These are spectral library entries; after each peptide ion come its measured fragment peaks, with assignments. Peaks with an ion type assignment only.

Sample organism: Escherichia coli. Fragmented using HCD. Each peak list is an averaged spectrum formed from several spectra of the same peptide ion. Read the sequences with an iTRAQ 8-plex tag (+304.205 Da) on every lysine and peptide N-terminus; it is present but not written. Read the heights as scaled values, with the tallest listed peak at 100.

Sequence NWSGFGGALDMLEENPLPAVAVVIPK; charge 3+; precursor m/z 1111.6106
1) 104.0541,10 (Imm-M)
2) 141.1036,12 (internal PA-CO)
3) 169.0988,28 (internal PA)
4) 171.1147,5 (internal AV)
5) 183.1512,10 (internal PL-CO)
6) 211.1463,5 (internal PL)
7) 241.0838,4 (internal EE-H2O)
8) 243.1355,8 (internal LE)
9) 244.0946,4 (internal EN)
10) 259.0946,10 (internal EE)
11) 268.1683,22 (internal PAV)
12) 270.1831,6 (internal VAV)
13) 305.2127,8 (intact tag)
14) 325.1909,5 (internal NPL)
15) 339.2060,25 (internal PAVA)
16) 419.2565,15 (b1)
17) 438.2758,22 (internal PAVAV)
18) 451.3195,21 (y1)
19) 537.3439,17 (internal PAVAVV)
20) 548.3736,100 (y2)
21) 577.3434,4 (a2)
22) 605.3386,9 (b2)
23) 661.4590,17 (y3)
24) 692.3737,5 (b3)
25) 749.3902,5 (b4)
26) 760.5277,13 (y4)
27) 859.6008,6 (y5)
28) 896.4623,10 (b5)
29) 930.6392,7 (y6)
30) 931.6308,4 (y6 isotope)
31) 953.4768,4 (b6)
32) 1010.5041,6 (b7)
33) 1081.5453,13 (b8)
34) 1194.6290,9 (b9)
35) 1197.8047,11 (y9)
36) 1309.6606,23 (b10)
37) 1440.7028,12 (b11)
38) 1553.7888,6 (b12)
39) 1925.9384,7 (b15)
Confidence: very strong, 99%